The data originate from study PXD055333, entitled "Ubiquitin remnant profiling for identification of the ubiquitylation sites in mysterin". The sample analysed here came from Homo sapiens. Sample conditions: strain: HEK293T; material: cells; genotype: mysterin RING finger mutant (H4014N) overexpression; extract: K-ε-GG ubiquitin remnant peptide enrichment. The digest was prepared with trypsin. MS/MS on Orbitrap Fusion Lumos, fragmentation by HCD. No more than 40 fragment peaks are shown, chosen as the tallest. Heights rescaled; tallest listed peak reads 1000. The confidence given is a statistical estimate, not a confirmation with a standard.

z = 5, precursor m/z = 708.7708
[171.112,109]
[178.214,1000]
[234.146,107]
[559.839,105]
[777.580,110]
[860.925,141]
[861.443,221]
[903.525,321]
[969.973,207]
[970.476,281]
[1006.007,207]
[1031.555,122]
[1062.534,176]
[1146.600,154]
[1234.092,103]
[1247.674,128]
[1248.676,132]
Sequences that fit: {"VANDNAPEHALRPGFLSTFALATDQGSK(+114.04)LGLSK": 0.60}
Measured neutral mass: 3538.818 Da
Peak labels:
- b2, 171.112
- y2, 234.146
- y8, 903.525
- y10, 1146.600
- y11, 1247.674
- y11 isotope, 1248.676